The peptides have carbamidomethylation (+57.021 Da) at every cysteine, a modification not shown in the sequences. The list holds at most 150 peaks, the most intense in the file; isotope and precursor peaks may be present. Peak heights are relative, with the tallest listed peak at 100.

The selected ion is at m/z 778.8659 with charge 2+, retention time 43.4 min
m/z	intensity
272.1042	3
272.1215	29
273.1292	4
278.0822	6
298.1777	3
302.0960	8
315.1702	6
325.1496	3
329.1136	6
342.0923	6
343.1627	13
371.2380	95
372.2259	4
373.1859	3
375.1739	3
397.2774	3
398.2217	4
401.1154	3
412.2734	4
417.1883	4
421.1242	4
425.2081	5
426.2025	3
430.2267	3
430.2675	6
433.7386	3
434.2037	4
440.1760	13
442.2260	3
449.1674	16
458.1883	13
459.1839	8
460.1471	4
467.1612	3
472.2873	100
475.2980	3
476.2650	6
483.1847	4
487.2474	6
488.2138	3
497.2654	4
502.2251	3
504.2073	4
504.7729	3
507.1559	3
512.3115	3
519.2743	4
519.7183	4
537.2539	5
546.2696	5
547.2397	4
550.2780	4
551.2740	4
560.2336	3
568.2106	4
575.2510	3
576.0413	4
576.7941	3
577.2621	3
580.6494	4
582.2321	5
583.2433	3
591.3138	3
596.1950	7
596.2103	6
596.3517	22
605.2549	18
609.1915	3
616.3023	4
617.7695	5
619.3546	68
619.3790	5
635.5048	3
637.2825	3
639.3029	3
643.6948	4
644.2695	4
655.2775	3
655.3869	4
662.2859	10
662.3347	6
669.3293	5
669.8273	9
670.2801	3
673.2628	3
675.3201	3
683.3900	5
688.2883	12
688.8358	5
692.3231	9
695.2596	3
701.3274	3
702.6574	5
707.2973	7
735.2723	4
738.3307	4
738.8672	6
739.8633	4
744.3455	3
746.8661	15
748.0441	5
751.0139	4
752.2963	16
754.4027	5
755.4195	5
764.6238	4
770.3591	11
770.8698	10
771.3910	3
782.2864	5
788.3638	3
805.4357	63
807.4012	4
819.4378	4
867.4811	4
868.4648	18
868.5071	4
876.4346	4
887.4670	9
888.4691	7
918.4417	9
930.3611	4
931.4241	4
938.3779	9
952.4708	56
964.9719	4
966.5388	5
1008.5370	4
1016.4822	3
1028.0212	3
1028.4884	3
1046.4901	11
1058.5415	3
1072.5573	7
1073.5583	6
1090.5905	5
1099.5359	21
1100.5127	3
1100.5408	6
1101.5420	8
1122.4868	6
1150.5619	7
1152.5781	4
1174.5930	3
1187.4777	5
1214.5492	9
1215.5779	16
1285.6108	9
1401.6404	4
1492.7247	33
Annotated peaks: 371.2380: y3 +PVR, 472.2873: y4 +T, 619.3546: y5 +F, 805.4357: y6 +W, 952.4708: y7 +M[Oxidation], 1099.5359: y8 +F, 550.2780: y8(2+), 1214.5492: y9 +D, 1285.6108: y10 +A, 272.1215: b3 +GVD, 343.1627: b4 +A, 458.1883: b5 +D, 605.2549: b6 +F, 752.2963: b7 +M[Oxidation], 938.3779: b8 +W, 888.4691: y7-CH4SO, 1150.5619: y9-CH4SO, 325.1496: b4-H2O, 440.1760: b5-H2O, 1122.4868: b10-CH4SO, 577.2621: a6, 746.8661: parent-CH4SO(2+), 770.3591: parent-NH3(2+), 298.1777: int(TPV), 302.0960: int(DAD), 449.1674: int(DADF), 1100.5408: y8+i
Suggested sequence: GVDADFM[Oxidation]WFTPVR 99%
Elemental formula: C72H101N17O20S; Explained intensity: 50%; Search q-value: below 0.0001; Protein: TonB-dependent receptor (CCNA_03444, A0A0H3CDA5); Position in protein: 659-671; Observed mass: 1555.717 Da; Stretches of unproven order: G1-D3, P11-R13

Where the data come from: Sample organism: Caulobacter vibrioides NA1000. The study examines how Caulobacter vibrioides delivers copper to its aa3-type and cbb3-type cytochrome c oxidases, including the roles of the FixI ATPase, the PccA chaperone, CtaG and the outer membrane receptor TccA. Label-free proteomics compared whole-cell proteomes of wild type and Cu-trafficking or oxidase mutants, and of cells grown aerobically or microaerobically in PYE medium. Sample conditions: strain: NA1000; material: whole cells. Peptides were produced with trypsin as the protease. The instrument was timsTOF Pro.